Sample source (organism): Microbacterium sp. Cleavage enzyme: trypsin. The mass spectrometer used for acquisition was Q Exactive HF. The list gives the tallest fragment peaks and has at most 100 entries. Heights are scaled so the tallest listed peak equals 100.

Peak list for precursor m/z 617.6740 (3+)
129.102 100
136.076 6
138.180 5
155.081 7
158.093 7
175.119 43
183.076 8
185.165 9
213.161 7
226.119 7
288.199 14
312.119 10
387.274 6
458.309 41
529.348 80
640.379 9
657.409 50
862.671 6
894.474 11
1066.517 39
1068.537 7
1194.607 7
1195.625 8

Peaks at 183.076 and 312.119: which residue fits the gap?
Subtraction gives 129.043, which matches the residue mass of glutamate (E) (129.043).

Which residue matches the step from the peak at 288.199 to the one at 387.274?
The interval measures 99.075 and matches valine (V), residue mass 99.068.

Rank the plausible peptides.
#1 [Gln->pyro-Glu]-QAEILRAEGDKQAAVLR	confident, 99%

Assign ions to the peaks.
529.348 y5
657.409 y6
175.119 y1
458.309 y4
1066.517 b10
288.199 y2
894.474 b8
312.119 b3
185.165 int VL-CO
640.379 y6-NH3
183.076 b2
1194.607 b11
213.161 int VL
158.093 y1-NH3
155.081 a2
387.274 y3